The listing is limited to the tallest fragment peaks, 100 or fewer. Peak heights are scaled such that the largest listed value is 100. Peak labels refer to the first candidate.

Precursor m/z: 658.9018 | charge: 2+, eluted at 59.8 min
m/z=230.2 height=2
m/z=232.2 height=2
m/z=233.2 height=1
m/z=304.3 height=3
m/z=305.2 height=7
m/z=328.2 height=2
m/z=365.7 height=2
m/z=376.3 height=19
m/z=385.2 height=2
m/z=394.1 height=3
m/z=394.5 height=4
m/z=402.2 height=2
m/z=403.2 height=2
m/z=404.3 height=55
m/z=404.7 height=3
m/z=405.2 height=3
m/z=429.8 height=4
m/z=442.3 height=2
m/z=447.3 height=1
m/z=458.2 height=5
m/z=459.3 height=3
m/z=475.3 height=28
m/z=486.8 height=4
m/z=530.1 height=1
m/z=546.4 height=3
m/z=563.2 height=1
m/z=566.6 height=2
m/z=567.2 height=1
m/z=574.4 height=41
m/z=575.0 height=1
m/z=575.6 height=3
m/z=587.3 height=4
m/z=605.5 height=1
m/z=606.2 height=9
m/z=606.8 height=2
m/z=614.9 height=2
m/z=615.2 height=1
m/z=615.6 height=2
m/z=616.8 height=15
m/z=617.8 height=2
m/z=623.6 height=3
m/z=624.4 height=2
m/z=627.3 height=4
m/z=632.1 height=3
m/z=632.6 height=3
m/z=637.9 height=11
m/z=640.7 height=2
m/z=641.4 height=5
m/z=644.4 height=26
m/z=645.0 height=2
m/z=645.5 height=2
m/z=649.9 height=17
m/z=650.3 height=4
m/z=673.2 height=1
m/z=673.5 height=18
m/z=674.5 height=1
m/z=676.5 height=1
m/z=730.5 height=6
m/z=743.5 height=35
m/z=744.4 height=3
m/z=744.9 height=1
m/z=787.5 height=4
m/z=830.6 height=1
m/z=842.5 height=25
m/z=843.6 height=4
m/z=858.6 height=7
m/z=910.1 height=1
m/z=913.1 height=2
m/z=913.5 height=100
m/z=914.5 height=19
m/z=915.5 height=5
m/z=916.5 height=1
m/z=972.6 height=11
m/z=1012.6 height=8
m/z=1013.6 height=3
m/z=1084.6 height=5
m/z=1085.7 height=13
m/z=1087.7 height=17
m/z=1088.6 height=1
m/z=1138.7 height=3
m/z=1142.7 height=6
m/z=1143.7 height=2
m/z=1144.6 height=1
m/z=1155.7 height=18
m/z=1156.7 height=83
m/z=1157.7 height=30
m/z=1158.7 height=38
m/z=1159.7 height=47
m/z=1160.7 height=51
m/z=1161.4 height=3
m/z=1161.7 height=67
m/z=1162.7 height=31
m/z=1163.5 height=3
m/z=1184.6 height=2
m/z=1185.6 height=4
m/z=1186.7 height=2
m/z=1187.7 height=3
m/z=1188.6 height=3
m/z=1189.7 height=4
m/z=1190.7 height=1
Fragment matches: y4 402.2, y5 459.3, y7 587.3, y8 644.4, y9 743.5, y10 842.5, y11 913.5, b1 404.3, b2 475.3, b3 574.4, b4 673.5, b5 730.5, b6 787.5, b7 858.6, b9 972.6, b10 1085.7, b11 1142.7, y5-NH3 442.3, y8-NH3 627.3, a1 376.3, a3 546.4, precursor-H2O^2+ 649.9, b4 isotope 674.5, y9 isotope 744.4, y10 isotope 843.6, y11 isotope 914.5, b11 isotope 1143.7
Candidate: (tmtpro)-VAVVGGAGGIGR - 0.99
PTMs: a TMTpro tag on the N-terminus; Molecular formula: C51[13C]7H102N16[15N]2O16; Monoisotopic mass: 1315.7897 Da; Explained intensity: 45%; Bond coverage: 11 of 11; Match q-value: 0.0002; Protein match: 3-oxoacyl-[acyl-carrier protein] reductase (KY5_0938c, A0A291Q384); Precursor neutral mass: 1315.789 Da; Residues whose order the peaks leave open: none

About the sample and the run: Sample from Streptomyces formicae. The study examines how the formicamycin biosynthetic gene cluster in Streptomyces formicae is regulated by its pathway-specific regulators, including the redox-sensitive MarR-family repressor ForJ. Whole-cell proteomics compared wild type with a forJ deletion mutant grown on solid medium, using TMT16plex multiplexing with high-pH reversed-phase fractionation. Sample details: material: whole-cell biomass; medium: SFM agar; time: 5 days growth. The protein sample was treated with trypsin for digestion. Measured on Orbitrap Eclipse (CID). Fragment tolerance: 0.5 m/z.